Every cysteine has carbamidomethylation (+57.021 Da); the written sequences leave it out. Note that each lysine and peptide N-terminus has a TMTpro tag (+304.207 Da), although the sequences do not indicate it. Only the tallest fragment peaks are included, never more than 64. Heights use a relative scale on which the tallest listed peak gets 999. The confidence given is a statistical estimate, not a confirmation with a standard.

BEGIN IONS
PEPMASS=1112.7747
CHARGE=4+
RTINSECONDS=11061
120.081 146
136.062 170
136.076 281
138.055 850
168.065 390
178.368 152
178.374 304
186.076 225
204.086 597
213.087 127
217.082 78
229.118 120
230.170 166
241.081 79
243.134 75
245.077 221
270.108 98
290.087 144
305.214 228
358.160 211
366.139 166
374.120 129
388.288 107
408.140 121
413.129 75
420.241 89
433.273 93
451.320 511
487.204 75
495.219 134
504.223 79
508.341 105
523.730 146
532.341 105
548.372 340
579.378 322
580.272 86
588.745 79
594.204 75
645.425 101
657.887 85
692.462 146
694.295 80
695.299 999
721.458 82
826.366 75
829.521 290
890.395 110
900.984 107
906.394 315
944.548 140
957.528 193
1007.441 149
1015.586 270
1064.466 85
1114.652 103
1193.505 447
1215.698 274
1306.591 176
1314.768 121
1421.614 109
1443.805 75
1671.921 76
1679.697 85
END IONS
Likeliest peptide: DCDPNTGEIDEEGYEDEYVLEDLEVTVADHIQK
Chance of being right: 0.99
Other contenders: nothing close
Mods: only the fixed ones; Formula: C178[13C]14H293N41[15N]4O73S; Error: +0.6 ppm; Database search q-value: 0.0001; Source protein: Coatomer subunit gamma-1 (Copg1, Q9QZE5); Residues: 734-766; Protein's organism: Mus musculus; Stretches of unproven order: P4-N5, G13-V19, D22-L23
Annotation:
y1 451.320
y2 579.378
y3 692.462
y4 829.521
y5 944.548
y6 1015.586
y7 1114.652
y8 1215.698
y9 1314.768
y9^2 657.887
y10 1443.805
y12 1671.921
y13^2 900.984
y14^2 957.528
b1 420.241
b2 580.272
b3 695.299
b5 906.394
b6 1007.441
b7 1064.466
b8 1193.505
b9 1306.591
b10 1421.614
b12 1679.697
internal-DP 213.087
internal-DE-CO 217.082
internal-ID 229.118
internal-EI 243.134
internal-DE 245.077
internal-EID 358.160
internal-DEE 374.120
internal-YED 408.140
internal-EIDE 487.204
imm(Y) 136.076
tag ion 305.214

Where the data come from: The biological material was derived from Mus musculus. Conditions of this sample: material: pancreas tissue; extract: phosphopeptide enrichment (Fe-NTA). Cleaved with trypsin. Spectra from Orbitrap Fusion Lumos, fragmentation method HCD.